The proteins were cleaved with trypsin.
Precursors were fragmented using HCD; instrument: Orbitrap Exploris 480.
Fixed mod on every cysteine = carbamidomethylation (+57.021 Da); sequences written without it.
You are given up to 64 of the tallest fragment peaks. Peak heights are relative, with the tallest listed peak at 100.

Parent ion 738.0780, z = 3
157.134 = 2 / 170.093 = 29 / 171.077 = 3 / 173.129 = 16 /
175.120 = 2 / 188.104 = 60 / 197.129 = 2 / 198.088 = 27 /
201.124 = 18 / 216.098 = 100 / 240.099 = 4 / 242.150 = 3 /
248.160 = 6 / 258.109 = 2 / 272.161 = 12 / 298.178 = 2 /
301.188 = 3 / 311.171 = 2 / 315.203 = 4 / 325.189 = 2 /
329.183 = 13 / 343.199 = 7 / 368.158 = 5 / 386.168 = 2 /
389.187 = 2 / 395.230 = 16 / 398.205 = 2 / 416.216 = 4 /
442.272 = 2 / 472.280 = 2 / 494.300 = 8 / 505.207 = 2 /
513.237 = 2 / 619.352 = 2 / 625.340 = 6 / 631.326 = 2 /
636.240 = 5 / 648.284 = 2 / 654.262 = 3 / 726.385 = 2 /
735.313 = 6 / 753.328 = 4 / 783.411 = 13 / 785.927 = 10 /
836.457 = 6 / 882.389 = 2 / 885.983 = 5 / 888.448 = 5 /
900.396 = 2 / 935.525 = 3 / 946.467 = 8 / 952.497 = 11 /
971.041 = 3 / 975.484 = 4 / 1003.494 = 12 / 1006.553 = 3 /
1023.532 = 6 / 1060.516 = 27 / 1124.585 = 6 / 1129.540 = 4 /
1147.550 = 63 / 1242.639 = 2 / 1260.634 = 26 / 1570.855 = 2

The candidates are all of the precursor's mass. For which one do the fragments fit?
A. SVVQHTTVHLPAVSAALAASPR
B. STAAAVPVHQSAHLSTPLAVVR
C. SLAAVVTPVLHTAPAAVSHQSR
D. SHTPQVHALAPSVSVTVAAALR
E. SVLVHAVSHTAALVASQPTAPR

It is C, SLAAVVTPVLHTAPAAVSHQSR.

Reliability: secure
Fragment annotation:
* 175.120 = y1+
* 952.497 = y9+
* 1023.532 = y10+
* 1124.585 = y11+
* 631.326 = y12++
* 1570.855 = y15+
* 785.927 = y15++
* 836.457 = y16++
* 885.983 = y17++
* 935.525 = y18++
* 971.041 = y19++
* 1006.553 = y20++
* 201.124 = b2+
* 272.161 = b3+
* 343.199 = b4+
* 442.272 = b5+
* 325.189 = b4-H2O+
* 173.129 = a2+
* 315.203 = a4+
Further peaks fit a co-eluting peptide: EQQISPGDFPDIK, charge 2, m/z 737.37; its peaks: b2+ 258.109, b3+ 386.168, y4+ 472.280, y5+ 619.352, y8+ 888.448, y9+ 975.484